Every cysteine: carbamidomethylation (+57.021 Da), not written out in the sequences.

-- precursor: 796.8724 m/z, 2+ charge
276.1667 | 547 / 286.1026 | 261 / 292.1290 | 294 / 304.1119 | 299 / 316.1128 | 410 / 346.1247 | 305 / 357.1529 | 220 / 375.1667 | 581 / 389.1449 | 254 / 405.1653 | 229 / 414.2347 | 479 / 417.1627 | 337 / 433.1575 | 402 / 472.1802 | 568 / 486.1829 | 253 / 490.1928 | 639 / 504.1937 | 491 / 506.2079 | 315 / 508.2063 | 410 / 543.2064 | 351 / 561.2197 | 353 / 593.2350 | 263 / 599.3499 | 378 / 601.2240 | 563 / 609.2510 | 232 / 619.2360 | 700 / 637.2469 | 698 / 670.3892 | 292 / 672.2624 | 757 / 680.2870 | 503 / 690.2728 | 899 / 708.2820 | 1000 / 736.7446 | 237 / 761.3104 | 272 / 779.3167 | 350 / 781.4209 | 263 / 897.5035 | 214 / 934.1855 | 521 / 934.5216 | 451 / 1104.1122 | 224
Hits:
1. EYNCEVQAGKPQVA - leaning
Ions assigned: y4+ (414.2347); y6+ (599.3499); y7+ (670.3892); y8-NH3+ (781.4209); b3-H2O+ (389.1449); y9+ (897.5035)

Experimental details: The origin of the sample is Myxococcus xanthus DK 1622. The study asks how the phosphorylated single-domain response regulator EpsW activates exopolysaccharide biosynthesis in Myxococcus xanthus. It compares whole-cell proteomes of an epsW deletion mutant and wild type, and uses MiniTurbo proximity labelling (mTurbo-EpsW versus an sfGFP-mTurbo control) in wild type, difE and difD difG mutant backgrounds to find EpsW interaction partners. Sample conditions: strain: DK1622 background; material: cells. Digestion of the proteins employed trypsin. Fragmentation by HCD; spectra measured on Orbitrap Exploris 480.